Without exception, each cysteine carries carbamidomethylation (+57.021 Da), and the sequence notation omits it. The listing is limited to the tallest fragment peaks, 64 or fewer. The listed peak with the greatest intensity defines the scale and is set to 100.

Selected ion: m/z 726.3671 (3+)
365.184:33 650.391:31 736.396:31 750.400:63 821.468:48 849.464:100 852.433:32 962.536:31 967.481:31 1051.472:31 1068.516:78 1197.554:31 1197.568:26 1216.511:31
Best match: NLHNITGVLM[+15.9949]TDSDFVSAVK
Match probability: 90%
Formula: C94H153N25O32S
Monoisotopic mass: 2176.0834 Da
Explained intensity: 75%
Cleavages seen: 7 of 19
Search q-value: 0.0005
Precursor neutral mass: 2176.079 Da
Order taken from the database: N1-G7, S13-D14, F15-K20
Labelled peaks:
- y6, 650.39
- b7, 750.40
- a8, 821.47
- b8, 849.46
- y8, 852.43
- b9, 962.54
- y9, 967.48
- y10, 1068.52
- y11-H2O, 1197.55

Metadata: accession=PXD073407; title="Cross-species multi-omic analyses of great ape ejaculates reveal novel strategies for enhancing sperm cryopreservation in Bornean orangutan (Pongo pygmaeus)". The study's record names Pan troglodytes and Pongo pygmaeus. Experimental condition: material: sperm cells. Digestion protease: trypsin. Instrument = Orbitrap Fusion.